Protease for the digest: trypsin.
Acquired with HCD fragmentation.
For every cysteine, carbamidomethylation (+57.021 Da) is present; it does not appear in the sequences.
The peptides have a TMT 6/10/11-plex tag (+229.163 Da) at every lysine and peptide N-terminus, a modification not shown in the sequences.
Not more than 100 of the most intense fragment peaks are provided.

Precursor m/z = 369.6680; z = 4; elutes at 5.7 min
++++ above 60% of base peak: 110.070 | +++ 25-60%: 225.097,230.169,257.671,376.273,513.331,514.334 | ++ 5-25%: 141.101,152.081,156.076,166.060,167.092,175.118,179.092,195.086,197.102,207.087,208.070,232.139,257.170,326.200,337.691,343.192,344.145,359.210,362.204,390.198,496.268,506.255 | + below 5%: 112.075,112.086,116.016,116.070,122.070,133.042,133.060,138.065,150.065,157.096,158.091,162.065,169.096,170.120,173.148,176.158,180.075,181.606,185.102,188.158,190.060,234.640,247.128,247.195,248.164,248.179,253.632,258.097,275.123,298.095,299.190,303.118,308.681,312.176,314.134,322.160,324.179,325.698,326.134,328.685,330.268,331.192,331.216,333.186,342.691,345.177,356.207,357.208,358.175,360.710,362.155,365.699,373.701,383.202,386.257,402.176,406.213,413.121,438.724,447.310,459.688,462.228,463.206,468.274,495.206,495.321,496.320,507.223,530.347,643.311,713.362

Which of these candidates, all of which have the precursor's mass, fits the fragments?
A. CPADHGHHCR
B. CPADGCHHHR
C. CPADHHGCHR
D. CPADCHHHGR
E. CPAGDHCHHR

Option D: CPADCHHHGR.

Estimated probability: 99%
Peak identities: Imm-H at 110.070; Imm-R-NH3 at 112.086; Imm-C(cam) at 133.042; y1-NH3 at 158.091; y1 at 175.118; y3 2+ at 185.102; whole tag at 230.169; y2 at 232.139; y4 2+ at 253.632; y5 2+ at 322.160; a1 at 362.204; b1 at 390.198; y6 2+ at 402.176; DCH internal at 413.121; y7 2+ at 459.688; y8 2+ at 495.206; y4 at 506.255; y5 at 643.311